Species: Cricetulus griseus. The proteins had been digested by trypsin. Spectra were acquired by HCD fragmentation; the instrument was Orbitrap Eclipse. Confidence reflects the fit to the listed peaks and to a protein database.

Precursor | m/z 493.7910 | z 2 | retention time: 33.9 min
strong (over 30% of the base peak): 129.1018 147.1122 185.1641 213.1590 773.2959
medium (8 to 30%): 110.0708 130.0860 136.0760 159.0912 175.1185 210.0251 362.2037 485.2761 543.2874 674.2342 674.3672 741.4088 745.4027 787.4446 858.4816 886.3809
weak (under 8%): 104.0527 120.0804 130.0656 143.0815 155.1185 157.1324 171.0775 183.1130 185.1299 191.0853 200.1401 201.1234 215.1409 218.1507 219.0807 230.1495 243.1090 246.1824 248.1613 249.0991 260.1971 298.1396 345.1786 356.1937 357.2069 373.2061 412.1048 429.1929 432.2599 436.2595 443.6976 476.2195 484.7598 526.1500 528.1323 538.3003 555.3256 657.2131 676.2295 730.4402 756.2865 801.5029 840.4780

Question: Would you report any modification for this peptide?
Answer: None to report.

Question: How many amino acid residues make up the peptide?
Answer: 8 residues in total.

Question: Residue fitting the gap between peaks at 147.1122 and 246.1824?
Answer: Gap of 99.0702 observed, consistent with residue mass 99.0684 for valine (V).

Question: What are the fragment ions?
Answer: 147.1122 = y1, 246.1824 = y2, 432.2599 = y3, 674.3672 = y5, 787.4446 = y6, 858.4816 = y7, 200.1401 = b2, 555.3256 = b5, 741.4088 = b6, 840.4780 = b7, 129.1018 = y1-H2O, 130.0860 = y1-NH3, 543.2874 = y4-NH3, 183.1130 = b2-NH3, 538.3003 = b5-NH3, 362.2037 = b6-H2O++, 485.2761 = precursor-NH3++, 356.1937 = int INQ, 159.0912 = immonium W

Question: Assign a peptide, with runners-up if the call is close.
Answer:
1) KAINQWVK: 99%

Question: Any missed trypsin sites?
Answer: 1, C-terminal to K1.

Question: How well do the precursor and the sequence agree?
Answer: The expected m/z is 493.7927, making the error -3.5 ppm.

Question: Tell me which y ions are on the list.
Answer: y1, y2, y3, y5, y6 and y7.